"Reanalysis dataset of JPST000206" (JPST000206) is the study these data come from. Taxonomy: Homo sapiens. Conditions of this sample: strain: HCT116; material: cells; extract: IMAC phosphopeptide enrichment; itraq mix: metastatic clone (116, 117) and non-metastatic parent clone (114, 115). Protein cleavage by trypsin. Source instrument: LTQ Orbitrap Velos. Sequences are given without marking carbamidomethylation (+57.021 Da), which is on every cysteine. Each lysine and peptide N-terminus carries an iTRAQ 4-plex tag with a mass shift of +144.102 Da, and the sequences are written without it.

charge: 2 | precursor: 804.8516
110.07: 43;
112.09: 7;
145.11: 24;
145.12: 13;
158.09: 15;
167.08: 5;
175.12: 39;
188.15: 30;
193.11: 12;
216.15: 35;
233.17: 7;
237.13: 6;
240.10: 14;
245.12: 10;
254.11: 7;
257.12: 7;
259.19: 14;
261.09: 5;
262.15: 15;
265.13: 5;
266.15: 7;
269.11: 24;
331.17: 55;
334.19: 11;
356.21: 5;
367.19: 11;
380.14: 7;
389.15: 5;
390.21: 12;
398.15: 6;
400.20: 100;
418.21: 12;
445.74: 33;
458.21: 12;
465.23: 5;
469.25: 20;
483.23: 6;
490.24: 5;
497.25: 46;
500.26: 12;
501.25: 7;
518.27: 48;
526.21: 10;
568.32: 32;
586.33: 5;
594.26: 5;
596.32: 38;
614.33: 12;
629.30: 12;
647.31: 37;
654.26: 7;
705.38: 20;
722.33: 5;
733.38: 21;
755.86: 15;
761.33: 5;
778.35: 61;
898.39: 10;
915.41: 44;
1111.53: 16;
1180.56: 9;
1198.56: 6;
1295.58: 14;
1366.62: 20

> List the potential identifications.
ADS[+79.9663]PVHMEQQSR
Conf.: very strong

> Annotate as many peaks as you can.
175.12 is y1, 262.15 is y2, 390.21 is y3, 518.27 is y4, 647.31 is y5, 778.35 is y6, 915.41 is y7, 458.21 is y7++, 1111.53 is y9, 216.15 is b1, 331.17 is b2, 158.09 is y1-NH3, 245.12 is y2-NH3, 500.26 is y4-H2O, 501.25 is y4-NH3, 629.30 is y5-H2O, 761.33 is y6-NH3, 898.39 is y7-NH3, 1180.56 is y10-H3PO4, 1295.58 is y11-H3PO4, 400.20 is b3-H3PO4, 497.25 is b4-H3PO4, 596.32 is b5-H3PO4, 733.38 is b6-H3PO4, 367.19 is b6-H3PO4++, 188.15 is a1, 755.86 is precursor-H3PO4++, 237.13 is int(VH), 257.12 is int(QQ), 261.09 is int(ME), 269.11 is int(HM), 334.19 is int(PVH), 380.14 is int(HME-H2O), 389.15 is int(MEQ), 398.15 is int(HME), 465.23 is int(PVHM), 526.21 is int(HMEQ), 594.26 is int(PVHME), 722.33 is int(PVHMEQ), 110.07 is Imm-H, 112.09 is Imm-R-NH3, 145.11 is tag ion

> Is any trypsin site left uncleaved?
No, none.